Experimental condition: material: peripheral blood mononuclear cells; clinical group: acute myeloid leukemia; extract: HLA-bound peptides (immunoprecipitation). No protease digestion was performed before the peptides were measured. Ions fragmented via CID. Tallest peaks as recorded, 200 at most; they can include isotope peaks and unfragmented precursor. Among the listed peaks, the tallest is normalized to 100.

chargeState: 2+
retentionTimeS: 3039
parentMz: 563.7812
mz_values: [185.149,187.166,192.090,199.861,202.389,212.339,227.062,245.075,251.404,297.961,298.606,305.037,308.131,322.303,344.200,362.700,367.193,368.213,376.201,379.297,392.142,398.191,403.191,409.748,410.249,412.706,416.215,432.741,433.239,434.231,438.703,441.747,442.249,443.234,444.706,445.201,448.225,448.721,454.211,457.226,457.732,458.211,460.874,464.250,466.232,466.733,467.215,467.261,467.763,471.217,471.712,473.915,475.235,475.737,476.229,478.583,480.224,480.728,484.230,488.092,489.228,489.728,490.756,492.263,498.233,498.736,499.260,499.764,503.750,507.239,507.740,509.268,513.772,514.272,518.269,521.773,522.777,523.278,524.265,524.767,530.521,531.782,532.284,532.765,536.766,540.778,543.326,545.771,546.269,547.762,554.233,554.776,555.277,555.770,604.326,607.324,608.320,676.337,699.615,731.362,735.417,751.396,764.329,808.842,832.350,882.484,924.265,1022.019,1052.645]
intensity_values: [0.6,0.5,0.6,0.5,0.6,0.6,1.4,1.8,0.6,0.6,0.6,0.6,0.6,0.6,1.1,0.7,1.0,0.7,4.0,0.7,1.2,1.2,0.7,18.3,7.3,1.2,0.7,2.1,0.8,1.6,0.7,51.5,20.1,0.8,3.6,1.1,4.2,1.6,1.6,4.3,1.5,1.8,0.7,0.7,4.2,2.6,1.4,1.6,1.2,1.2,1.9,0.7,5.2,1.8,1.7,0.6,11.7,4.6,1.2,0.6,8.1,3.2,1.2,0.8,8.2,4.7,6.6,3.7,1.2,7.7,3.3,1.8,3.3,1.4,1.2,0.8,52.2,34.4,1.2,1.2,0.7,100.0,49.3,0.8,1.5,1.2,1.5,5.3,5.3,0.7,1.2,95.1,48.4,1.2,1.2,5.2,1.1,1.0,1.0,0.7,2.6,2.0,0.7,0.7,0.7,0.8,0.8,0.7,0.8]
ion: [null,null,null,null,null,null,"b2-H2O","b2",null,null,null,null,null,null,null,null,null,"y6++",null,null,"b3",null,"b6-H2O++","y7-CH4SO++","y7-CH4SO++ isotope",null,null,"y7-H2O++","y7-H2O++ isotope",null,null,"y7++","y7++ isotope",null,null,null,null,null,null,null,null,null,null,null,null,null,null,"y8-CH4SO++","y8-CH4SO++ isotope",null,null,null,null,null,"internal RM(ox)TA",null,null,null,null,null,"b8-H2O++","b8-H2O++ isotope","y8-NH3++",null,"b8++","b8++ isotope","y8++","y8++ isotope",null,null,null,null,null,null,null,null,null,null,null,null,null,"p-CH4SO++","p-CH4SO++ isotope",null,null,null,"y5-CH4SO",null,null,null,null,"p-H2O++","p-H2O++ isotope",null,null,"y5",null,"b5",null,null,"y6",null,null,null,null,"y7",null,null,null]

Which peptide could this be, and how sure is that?
EDFKRM(ox)TAL
Match confidence: 99%
Other candidates: none in contention

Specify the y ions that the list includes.
y5, y6, y7 and y8.